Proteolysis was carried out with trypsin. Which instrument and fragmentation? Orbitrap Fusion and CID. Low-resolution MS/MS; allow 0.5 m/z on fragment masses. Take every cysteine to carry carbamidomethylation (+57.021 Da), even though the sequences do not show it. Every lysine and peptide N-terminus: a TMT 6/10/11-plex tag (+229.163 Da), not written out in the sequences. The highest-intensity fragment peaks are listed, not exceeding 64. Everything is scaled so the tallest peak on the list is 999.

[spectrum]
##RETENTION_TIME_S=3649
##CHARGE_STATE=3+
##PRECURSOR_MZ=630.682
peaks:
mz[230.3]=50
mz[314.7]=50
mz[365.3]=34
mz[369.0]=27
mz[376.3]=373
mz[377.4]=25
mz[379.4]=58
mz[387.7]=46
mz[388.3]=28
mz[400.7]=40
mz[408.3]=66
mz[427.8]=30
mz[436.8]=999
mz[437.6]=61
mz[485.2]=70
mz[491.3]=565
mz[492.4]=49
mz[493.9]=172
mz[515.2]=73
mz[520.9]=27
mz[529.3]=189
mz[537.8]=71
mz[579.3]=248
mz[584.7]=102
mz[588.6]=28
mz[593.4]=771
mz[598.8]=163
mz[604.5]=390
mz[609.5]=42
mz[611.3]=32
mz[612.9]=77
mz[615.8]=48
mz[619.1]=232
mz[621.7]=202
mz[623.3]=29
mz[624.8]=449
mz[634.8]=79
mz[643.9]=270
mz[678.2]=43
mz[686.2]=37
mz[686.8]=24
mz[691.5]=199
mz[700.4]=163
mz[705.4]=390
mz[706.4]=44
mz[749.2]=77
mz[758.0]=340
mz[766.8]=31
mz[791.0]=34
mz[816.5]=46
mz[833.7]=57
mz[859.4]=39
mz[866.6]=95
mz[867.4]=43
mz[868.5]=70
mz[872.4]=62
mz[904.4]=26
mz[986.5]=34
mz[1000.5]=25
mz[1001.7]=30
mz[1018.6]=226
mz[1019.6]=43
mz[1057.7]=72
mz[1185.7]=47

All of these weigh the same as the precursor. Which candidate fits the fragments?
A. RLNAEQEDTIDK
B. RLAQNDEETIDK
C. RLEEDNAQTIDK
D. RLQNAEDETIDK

RLEEDNAQTIDK, option C. Counting the matched b and y ions gives 9 for A, 9 for B, 20 for C and 9 for D.

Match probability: 99%
Assigned peaks: y1 = 376.3; y2 = 491.3; y3 = 604.5; y4 = 705.4; y5 = 833.7; y7 = 1018.6; b3^2 = 314.7; b4^2 = 379.4; b5 = 872.4; b5^2 = 436.8; b6 = 986.5; b6^2 = 493.9; b7 = 1057.7; b7^2 = 529.3; b8 = 1185.7; b8^2 = 593.4; b9^2 = 643.9; b10^2 = 700.4; b11^2 = 758.0; y5-NH3 = 816.5; b10-H2O^2 = 691.5; b8-H2O^2 or b8-NH3^2 = 584.7; precursor-H2O^3 = 624.8; y1+i = 377.4; y2+i = 492.4; y4+i = 706.4; y7+i = 1019.6